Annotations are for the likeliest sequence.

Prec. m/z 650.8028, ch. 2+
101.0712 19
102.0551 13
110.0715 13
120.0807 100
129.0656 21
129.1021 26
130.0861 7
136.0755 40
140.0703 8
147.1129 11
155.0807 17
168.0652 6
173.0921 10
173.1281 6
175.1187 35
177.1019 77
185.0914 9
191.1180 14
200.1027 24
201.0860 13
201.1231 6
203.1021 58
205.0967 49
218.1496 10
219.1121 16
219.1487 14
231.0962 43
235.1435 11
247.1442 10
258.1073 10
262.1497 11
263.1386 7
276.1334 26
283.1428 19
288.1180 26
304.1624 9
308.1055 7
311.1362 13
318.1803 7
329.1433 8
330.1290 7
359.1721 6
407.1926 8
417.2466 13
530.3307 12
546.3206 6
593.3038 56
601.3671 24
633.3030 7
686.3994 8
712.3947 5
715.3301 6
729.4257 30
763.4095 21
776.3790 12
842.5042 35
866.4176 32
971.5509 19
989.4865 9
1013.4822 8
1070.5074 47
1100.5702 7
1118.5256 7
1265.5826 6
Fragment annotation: {"175.1187": "y1", "262.1497": "y2", "593.3038": "y5", "763.4095": "y7", "866.4176": "y8", "1013.4822": "y9", "1070.5074": "y10", "231.0962": "b2", "288.1180": "b3", "203.1021": "a2", "308.1055": "internal-GFC", "102.0551": "imm. E", "120.0807": "imm. F"}
Matches:
1. TEGFCGLPSFSR (almost certain)
Modified residues: none; Molecular formula: C57H85N15O18S; Mass error: -0.6 ppm; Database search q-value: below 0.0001; Protein match: Alpha-ketoglutarate-dependent dioxygenase alkB homolog 4 (ALKBH4, Q9NXW9); Position in protein: 122-133
Probably mixed in: AGAEELQALLER/2 at m/z 650.35, with b2 129.0656, b3 200.1027, y2 304.1624, b4 329.1433, y3 417.2466, y4 530.3307, y5 601.3671, y6 729.4257, y7 842.5042, y8 971.5509

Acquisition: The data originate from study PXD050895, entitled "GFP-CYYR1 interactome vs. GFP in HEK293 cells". Sample organism: Homo sapiens. enzyme=trypsin. Spectra from Q Exactive HF-X, fragmentation method HCD.